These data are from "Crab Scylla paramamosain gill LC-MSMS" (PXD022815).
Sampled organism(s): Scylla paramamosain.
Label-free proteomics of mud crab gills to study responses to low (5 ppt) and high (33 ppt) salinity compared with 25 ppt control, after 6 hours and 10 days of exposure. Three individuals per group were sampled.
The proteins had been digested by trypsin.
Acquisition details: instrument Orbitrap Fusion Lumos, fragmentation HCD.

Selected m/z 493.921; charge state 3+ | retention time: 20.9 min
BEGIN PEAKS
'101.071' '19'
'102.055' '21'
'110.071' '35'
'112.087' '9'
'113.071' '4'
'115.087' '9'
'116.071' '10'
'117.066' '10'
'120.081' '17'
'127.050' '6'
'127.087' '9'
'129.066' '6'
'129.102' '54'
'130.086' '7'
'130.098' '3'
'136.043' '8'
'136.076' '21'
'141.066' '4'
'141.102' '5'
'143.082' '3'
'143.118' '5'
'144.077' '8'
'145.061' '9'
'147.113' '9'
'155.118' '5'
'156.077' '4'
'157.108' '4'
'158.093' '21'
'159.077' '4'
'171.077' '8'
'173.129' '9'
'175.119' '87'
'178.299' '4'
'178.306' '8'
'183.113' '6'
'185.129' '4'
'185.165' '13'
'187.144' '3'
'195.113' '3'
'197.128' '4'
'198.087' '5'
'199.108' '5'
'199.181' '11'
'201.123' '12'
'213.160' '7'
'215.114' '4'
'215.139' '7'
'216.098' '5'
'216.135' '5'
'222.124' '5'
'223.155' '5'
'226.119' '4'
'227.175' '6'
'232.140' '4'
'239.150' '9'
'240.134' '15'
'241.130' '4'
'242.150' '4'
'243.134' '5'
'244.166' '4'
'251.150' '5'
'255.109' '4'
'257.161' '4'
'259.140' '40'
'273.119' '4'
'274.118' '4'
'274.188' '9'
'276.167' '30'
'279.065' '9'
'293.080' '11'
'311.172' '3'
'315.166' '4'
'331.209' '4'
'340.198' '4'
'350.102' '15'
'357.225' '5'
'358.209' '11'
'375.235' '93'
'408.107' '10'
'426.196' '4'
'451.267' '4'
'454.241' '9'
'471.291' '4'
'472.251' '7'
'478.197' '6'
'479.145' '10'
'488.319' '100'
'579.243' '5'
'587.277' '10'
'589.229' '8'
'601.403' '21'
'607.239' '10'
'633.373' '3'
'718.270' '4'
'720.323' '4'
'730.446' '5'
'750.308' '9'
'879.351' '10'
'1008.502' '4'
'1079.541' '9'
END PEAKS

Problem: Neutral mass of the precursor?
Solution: 1478.741 Da = 3 × (m/z − 1.00728).

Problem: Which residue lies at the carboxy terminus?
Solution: Arginine, i.e. R.

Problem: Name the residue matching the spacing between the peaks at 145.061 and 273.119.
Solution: Difference 128.058, in line with glutamine (Q) (residue mass 128.059).

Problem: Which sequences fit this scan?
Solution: {"GSQKADM(diox)ELIVTR": 0.90}

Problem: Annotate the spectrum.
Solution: 101.071 -> imm. Q; 102.055 -> imm. E; 112.087 -> imm. R-17; 117.066 -> a2; 127.050 -> b2-18; 145.061 -> b2; 157.108 -> y1-18; 158.093 -> y1-17; 173.129 -> VT-28 internal; 175.119 -> y1; 183.113 -> VT-18 internal; 185.165 -> IV-28 internal; 198.087 -> SQ-18 internal; 199.181 -> LI-28 internal; 201.123 -> VT internal; 213.160 -> IV internal; 215.139 -> EL-28 internal; 216.098 -> SQ internal; 227.175 -> LI internal; 243.134 -> EL internal; 255.109 -> b3-18; 257.161 -> QK internal; 259.140 -> y2-17; 273.119 -> b3; 276.167 -> y2; 279.065 -> DM(diox) internal; 293.080 -> M(diox)E internal; 315.166 -> KAD internal; 350.102 -> ADM(diox) internal; 357.225 -> y3-18; 358.209 -> y3-17; 375.235 -> y3; 408.107 -> DM(diox)E internal; 454.241 -> b5-18; 471.291 -> y4-17; 472.251 -> b5; 478.197 -> KADM(diox) internal; 479.145 -> ADM(diox)E internal; 488.319 -> y4; 587.277 -> b6; 601.403 -> y5; 730.446 -> y6; 750.308 -> b7; 879.351 -> b8; 1008.502 -> y8; 1079.541 -> y9

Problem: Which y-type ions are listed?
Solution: y1, y2, y3, y4, y5, y6, y8 and y9.

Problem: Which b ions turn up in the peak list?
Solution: b2, b3, b5, b6, b7 and b8.

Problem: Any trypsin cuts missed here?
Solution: 1 found, after K4.

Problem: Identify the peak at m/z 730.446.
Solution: m/z 730.446 is y6: the last 6 residues (ELIVTR), charge 1+.